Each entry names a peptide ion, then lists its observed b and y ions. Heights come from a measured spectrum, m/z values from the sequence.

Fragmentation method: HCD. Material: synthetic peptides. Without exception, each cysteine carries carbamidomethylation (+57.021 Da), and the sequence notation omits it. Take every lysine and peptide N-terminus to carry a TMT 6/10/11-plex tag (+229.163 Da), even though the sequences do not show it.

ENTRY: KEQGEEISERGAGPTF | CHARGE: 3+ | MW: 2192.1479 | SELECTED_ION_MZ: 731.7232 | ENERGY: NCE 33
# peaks
#1 166.086=17 = y1
#2 267.134=11 = y2
#3 294.218=18 = b1 2+
#4 358.739=78 = b2 2+
#5 364.187=29 = y3
#6 421.208=15 = y4
#7 422.768=57 = b3 2+
#8 451.279=23 = b4 2+
#9 492.245=2 = y5
#10 515.800=65 = b5 2+
#11 580.322=100 = b6 2+
#12 587.428=5 = b1
#13 636.864=45 = b7 2+
#14 680.380=17 = b8 2+
#15 705.368=20 = y7
#16 744.901=21 = b9 2+
#17 822.951=6 = b10 2+
#18 851.462=2 = b11 2+
#19 886.981=5 = b12 2+
#20 915.492=13 = b13 2+
#21 921.442=24 = y9
#22 1014.542=5 = b15 2+
#23 1030.593=2 = b5
#24 1034.526=19 = y10
#25 1159.636=2 = b6
#26 1163.569=13 = y11
#27 1292.612=3 = y12
#28 1349.633=8 = y13
#29 1477.692=2 = y14

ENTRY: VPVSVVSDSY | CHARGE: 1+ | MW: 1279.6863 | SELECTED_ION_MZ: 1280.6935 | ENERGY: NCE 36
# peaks
#1 182.081=1 = y1
#2 269.113=4 = y2
#3 329.239=100 = b1
#4 426.291=11 = b2
#5 471.172=1 = y4
#6 525.360=20 = b3
#7 570.241=1 = y5
#8 612.392=50 = b4
#9 711.460=24 = b5
#10 810.529=10 = b6
#11 897.561=2 = b7
#12 952.462=2 = y9
#13 1012.588=8 = b8
#14 1099.620=1 = b9

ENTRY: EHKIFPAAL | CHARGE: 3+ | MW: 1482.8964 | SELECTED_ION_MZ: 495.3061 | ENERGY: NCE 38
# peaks
#1 132.102=21 = y1
#2 203.139=14 = y2
#3 248.639=14 = b2 2+
#4 359.213=8 = b1
#5 371.229=6 = y4
#6 427.268=87 = b3 2+
#7 483.810=73 = b4 2+
#8 494.823=9 = y7 2+
#9 496.272=4 = b2
#10 518.297=1 = y5
#11 557.345=100 = b5 2+
#12 605.871=15 = b6 2+
#13 641.390=33 = b7 2+
#14 676.908=6 = b8 2+
#15 966.614=1 = b4
#16 1113.682=1 = b5

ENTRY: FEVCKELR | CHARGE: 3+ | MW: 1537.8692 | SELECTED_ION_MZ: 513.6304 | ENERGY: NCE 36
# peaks
#1 175.119=65 = y1
#2 288.203=45 = y2
#3 377.239=11 = b1
#4 387.755=3 = y4 2+
#5 417.246=3 = y3
#6 467.771=4 = y5 2+
#7 506.281=35 = b2
#8 517.305=21 = y6 2+
#9 561.823=36 = b5 2+
#10 581.826=15 = y7 2+
#11 605.350=17 = b3
#12 626.344=100 = b6 2+
#13 682.886=41 = b7 2+
#14 765.380=4 = b4
#15 934.534=3 = y5
#16 1033.603=2 = y6
#17 1162.645=2 = y7

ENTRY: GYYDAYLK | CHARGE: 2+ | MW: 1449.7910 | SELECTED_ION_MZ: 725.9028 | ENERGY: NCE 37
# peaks
#1 287.192=29 = b1
#2 376.276=56 = y1
#3 450.255=30 = b2
#4 489.360=30 = y2
#5 613.318=13 = b3
#6 652.423=27 = y3
#7 723.460=49 = y4
#8 728.345=100 = b4
#9 799.382=39 = b5
#10 838.487=19 = y5
#11 962.446=43 = b6
#12 1001.551=14 = y6
#13 1075.530=19 = b7
#14 1164.614=8 = y7

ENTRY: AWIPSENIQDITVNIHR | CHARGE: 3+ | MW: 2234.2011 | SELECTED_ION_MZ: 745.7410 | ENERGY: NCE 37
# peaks
#1 175.119=14 = y1
#2 301.207=9 = b1
#3 312.178=7 = y2
#4 370.214=1 = y6 2+
#5 425.262=4 = y3
#6 487.287=41 = b2
#7 539.305=15 = y4
#8 548.299=1 = y9 2+
#9 600.371=100 = b3
#10 638.373=12 = y5
#11 697.423=1 = b4
#12 739.421=30 = y6
#13 784.456=8 = b5
#14 852.505=22 = y7
#15 913.498=18 = b6
#16 967.532=30 = y8
#17 1027.541=27 = b7
#18 1095.591=26 = y9
#19 1140.625=4 = b8
#20 1208.675=3 = y10
#21 1322.718=2 = y11
#22 1383.711=2 = b10

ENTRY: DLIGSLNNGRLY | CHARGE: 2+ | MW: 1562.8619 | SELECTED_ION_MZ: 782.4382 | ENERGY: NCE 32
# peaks
#1 182.081=3 = y1
#2 295.165=11 = y2
#3 345.197=76 = b1
#4 451.266=2 = y3
#5 458.281=67 = b2
#6 508.288=7 = y4
#7 571.365=67 = b3
#8 622.331=6 = y5
#9 628.387=23 = b4
#10 635.359=100 = b10 2+
#11 691.901=28 = b11 2+
#12 715.419=33 = b5
#13 736.374=12 = y6
#14 828.503=25 = b6
#15 849.458=11 = y7
#16 936.490=15 = y8
#17 942.546=23 = b7
#18 993.511=92 = y9
#19 1056.589=13 = b8
#20 1106.595=51 = y10
#21 1113.610=9 = b9
#22 1219.679=67 = y11

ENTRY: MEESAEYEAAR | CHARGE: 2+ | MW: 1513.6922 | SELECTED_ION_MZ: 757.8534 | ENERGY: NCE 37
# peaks
#1 175.119=73 = y1
#2 246.156=7 = y2
#3 317.193=51 = y3
#4 361.211=27 = b1
#5 446.236=7 = y4
#6 490.253=28 = b2
#7 609.299=38 = y5
#8 619.296=28 = b3
#9 706.328=25 = b4
#10 738.342=5 = y6
#11 777.365=34 = b5
#12 809.379=12 = y7
#13 896.411=39 = y8
#14 906.408=100 = b6
#15 1025.453=29 = y9
#16 1069.471=30 = b7
#17 1154.496=31 = y10
#18 1198.514=36 = b8
#19 1269.551=18 = b9